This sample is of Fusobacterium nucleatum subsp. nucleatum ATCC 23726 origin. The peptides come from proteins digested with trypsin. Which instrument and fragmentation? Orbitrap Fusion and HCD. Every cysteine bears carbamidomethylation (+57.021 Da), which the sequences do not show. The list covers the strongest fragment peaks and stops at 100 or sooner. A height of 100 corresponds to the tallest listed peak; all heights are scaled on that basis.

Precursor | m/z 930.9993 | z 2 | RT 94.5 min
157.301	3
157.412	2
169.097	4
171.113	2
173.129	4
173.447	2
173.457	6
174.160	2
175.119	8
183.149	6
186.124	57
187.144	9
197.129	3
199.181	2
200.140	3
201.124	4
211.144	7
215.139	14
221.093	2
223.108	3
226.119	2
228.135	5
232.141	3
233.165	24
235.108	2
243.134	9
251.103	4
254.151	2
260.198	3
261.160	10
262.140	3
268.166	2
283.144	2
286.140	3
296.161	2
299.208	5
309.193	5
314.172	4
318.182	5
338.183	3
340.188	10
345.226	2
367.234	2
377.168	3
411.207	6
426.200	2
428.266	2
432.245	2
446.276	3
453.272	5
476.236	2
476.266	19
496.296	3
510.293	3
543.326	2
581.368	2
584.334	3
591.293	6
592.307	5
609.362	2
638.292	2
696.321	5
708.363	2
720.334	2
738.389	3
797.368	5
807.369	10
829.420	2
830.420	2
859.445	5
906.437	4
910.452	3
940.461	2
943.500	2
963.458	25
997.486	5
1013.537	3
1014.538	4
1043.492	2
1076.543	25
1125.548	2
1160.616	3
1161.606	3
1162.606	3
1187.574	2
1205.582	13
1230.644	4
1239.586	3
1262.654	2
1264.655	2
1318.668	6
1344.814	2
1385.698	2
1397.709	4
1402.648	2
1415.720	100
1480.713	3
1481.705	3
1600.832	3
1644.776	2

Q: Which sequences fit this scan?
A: FLGKPLELGVSEDMIGR
How sure: 99%

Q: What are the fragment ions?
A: 171.113 [int LG], 175.119 [y1], 183.149 [int PL-CO], 186.124 [int GK], 211.144 [int PL], 232.141 [y2], 233.165 [a2], 261.160 [b2], 299.208 [int LGK], 318.182 [b3], 340.188 [int PLE], 345.226 [y3], 428.266 [b4-H2O], 446.276 [b4], 453.272 [int PLEL], 476.266 [y4], 510.293 [int PLELG], 543.326 [b5], 591.293 [y5], 609.362 [int PLELGV], 708.363 [y13^2], 720.334 [y6], 807.369 [y7], 906.437 [y8], 963.458 [y9], 1076.543 [y10], 1187.574 [y11-H2O], 1205.582 [y11], 1318.668 [y12], 1397.709 [y13-H2O], 1415.720 [y13], 1600.832 [y15]
Probably mixed in: ELAFYNQSLTGYVDDK, 2+, precursor 931.95. Ions: 243.134 [b2], 262.140 [y2], 314.172 [b3], 377.168 [y3], 476.236 [y4], 696.321 [y6], 797.368 [y7], 910.452 [y8], 997.486 [y9], 1125.548 [y10], 1239.586 [y11], 1402.648 [y12]